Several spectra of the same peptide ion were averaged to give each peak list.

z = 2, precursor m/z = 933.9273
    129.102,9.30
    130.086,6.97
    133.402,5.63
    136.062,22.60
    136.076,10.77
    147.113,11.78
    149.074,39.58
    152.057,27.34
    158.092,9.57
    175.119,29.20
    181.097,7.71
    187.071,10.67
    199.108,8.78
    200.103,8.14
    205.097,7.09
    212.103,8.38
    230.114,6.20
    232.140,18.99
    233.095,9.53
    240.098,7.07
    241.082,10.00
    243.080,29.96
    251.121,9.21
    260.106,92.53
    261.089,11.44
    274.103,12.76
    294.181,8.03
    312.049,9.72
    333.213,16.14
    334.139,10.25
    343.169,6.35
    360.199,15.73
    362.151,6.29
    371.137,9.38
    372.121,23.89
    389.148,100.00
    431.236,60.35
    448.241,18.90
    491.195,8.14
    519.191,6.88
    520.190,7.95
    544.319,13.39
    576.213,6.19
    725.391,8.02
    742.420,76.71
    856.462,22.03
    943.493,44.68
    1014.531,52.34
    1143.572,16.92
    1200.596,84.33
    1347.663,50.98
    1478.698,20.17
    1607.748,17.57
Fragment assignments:
- y1, 175.119
- y2, 232.140
- y3, 360.199
- y4, 431.236
- y5, 544.319
- y7, 742.420
- y8, 856.462
- y9, 943.493
- y10, 1014.531
- y11, 1143.572
- y12, 1200.596
- y13, 1347.663
- y14, 1478.698
- y15, 1607.748
- b2, 260.106
- b3, 389.148
- b4, 520.190
- y1-NH3, 158.092
- y3-NH3, 343.169
- y7-NH3, 725.391
- b2-NH3, 243.080
- b3-H2O, 371.137
- b3-NH3, 372.121
- int PT-H2O, 181.097
- int GE, 187.071
- int PT, 199.108
- int AQ, 200.103
- int FG, 205.097
- int NP, 212.103
- int EM-CO, 233.095
- int EM, 261.089
- int FGE, 334.139
Putative peptide: MQEMFGEASNPTIAQGR, 99%
Elemental formula: C77H123N23O27S2
Theoretical neutral mass: 1865.8400 Da
Bonds covered: 14 of 16
Order taken from the database: M1-Q2, P11-T12

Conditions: Source species: Escherichia coli. Spectra were acquired by HCD fragmentation.